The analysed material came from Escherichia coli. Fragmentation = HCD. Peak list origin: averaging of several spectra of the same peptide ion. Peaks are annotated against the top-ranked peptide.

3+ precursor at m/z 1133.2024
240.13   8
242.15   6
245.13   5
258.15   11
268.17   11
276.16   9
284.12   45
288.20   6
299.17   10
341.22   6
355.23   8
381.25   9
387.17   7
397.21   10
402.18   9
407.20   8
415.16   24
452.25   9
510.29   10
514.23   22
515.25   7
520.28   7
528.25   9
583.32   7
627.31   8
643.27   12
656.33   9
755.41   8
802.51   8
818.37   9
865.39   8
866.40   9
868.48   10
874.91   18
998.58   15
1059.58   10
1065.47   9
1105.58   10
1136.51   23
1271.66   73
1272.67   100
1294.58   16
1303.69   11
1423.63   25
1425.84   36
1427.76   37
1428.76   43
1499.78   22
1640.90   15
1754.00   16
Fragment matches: 276.16 -> y2 +EK; 407.20 -> y3 +M; 520.28 -> y4 +L; 865.39 -> y7 +SEE; 1065.47 -> y9 +EA; 1136.51 -> y10 +A; 1294.58 -> y12 +SA; 1423.63 -> y13 +E; 397.21 -> b4; 528.25 -> b5 +M; 627.31 -> b6 +V; 874.91 -> b15(2+); 258.15 -> y2-H2O; 866.40 -> b15-NH3(2+); 284.12 -> internal-PAD; 299.17 -> internal-LAN; 341.22 -> internal-NLI; 415.16 -> internal-PADM; 514.23 -> internal-PADMV; 643.27 -> internal-PADMVE
Shortlist:
1. IPADMVELANEWHQNLIESAAEASEELMEK, 0.90
Mods: none; Molecular formula: C146H229N37O52S2; Calculated monoisotopic mass: 3396.5854 Da; Intensity explained: 35%; Cleavages seen: 12 of 29; From protein: Elongation factor G (fusA, P0A6M8); Residues: 207-236; Protein's organism: Escherichia coli; Residues the ladder does not order: I1-D4, E7-N15, S19-A20, E22-A23, S24-E26, E29-K30